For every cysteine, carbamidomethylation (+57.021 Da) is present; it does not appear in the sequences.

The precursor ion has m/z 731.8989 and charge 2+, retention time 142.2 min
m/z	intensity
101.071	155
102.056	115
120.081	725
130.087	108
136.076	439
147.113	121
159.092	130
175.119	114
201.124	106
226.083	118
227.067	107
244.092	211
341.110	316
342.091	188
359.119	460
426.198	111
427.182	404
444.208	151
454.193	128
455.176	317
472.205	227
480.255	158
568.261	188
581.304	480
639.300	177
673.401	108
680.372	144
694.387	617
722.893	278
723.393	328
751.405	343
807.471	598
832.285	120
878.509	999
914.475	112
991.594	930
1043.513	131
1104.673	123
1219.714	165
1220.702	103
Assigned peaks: 175.12: y1, 480.26: y4, 581.30: y5, 694.39: y6, 807.47: y7, 878.51: y8, 991.59: y9, 1104.67: y10, 1219.71: y11, 244.09: b2, 359.12: b3, 472.21: b4, 226.08: b2-H2O, 227.07: b2-NH3, 341.11: b3-H2O, 342.09: b3-NH3, 454.19: b4-H2O, 455.18: b4-NH3, 568.26: b5-NH3, 639.30: b6-NH3, 101.07: a1, 444.21: a4, 722.89: parent-H2O++, 120.08: imm F, 723.39: parent-H2O++ isotope
Ranked matches:
  QDDILALLTFASR, 99%
Mods: none | Theoretical neutral mass: 1461.7827 Da | Mass error: +0.3 ppm | Share of listed intensity explained: 76% | Cleavages seen: 9 of 12 | Protein match: FAM124 domain-containing protein (NEMVEDRAFT_v1g244535, A7SDN5) | Organism: Nematostella vectensis

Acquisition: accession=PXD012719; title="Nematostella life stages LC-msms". The sample is from Nematostella vectensis. Enzyme: trypsin. The instrument in this experiment was Q Exactive; ions were fragmented by HCD.